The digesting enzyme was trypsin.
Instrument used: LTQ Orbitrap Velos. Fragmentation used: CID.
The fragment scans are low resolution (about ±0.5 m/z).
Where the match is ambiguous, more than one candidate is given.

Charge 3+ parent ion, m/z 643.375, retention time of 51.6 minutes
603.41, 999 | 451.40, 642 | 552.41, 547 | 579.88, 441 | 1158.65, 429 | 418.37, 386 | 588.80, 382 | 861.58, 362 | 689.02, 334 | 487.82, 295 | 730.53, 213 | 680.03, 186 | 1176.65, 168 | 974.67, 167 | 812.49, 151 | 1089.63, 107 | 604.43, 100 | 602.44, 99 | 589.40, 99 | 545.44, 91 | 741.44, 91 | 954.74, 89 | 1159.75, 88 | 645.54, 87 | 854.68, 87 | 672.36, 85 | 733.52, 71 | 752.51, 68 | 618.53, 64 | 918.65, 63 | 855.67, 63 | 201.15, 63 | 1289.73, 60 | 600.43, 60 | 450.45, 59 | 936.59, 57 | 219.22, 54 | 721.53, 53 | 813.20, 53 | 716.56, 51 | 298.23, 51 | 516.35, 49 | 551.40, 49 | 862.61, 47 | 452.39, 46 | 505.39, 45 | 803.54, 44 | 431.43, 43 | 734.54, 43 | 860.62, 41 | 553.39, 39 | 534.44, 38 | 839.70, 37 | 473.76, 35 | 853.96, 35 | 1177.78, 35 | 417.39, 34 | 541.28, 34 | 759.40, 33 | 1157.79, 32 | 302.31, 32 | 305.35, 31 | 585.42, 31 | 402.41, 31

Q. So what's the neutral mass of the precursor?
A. 1927.103 Da [(m/z − 1.00728) × 3].

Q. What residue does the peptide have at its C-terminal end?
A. Residue: lysine (K).

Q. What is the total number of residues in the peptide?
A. 12 residues.

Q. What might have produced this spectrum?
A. (itraq8)-ISLDQIDSLSTK(itraq8) - almost certain

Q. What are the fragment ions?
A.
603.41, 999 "?" | 451.40, 642 "y(1)" | 552.41, 547 "y(2)" | 579.88, 441 "b(8)-H2O 2+" | 1158.65, 429 "?" | 418.37, 386 "b(1)" | 588.80, 382 "b(8) 2+" | 861.58, 362 "b(5)" | 689.02, 334 "b(10) 2+" | 487.82, 295 "b(6) 2+" | 730.53, 213 "b(11)-H2O 2+" | 680.03, 186 "b(10)-H2O 2+" | 1176.65, 168 "b(8)" | 974.67, 167 "b(6)" | 812.49, 151 "?" | 1089.63, 107 "b(7)" | 604.43, 100 "?" | 602.44, 99 "?" | 589.40, 99 "?" | 545.44, 91 "b(7) 2+" | 741.44, 91 "?" | 954.74, 89 "y(6)" | 1159.75, 88 "?" | 645.54, 87 "b(9) 2+" | 854.68, 87 "?" | 672.36, 85 "?" | 733.52, 71 "b(4)" | 752.51, 68 "y(4)" | 618.53, 64 "b(3)" | 918.65, 63 "?" | 855.67, 63 "?" | 201.15, 63 "?" | 1289.73, 60 "b(9)" | 600.43, 60 "b(3)-H2O" | 450.45, 59 "?" | 936.59, 57 "y(6)-H2O" | 219.22, 54 "?" | 721.53, 53 "?" | 813.20, 53 "?" | 716.56, 51 "?" | 298.23, 51 "?" | 516.35, 49 "?" | 551.40, 49 "?" | 862.61, 47 "b(5) isotope" | 452.39, 46 "y(1) isotope" | 505.39, 45 "b(2)" | 803.54, 44 "?" | 431.43, 43 "?" | 734.54, 43 "?" | 860.62, 41 "?" | 553.39, 39 "y(2) isotope" | 534.44, 38 "?" | 839.70, 37 "y(5)" | 473.76, 35 "?" | 853.96, 35 "?" | 1177.78, 35 "?" | 417.39, 34 "?" | 541.28, 34 "?" | 759.40, 33 "?" | 1157.79, 32 "?" | 302.31, 32 "?" | 305.35, 31 "?" | 585.42, 31 "?" | 402.41, 31 "?"

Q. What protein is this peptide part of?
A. DNA primase large subunit (Prim2, O89044, Rattus norvegicus), residues 271 to 282.

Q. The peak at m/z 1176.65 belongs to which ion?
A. The peak at m/z 1176.65 is the ion b(8), which here means the first 8 residues (ISLDQIDS), charge 1+.

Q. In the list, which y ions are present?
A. y1, y2, y4, y5 and y6.

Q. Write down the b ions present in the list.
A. b1, b2, b3, b4, b5, b6, b7, b8, b9 and b10.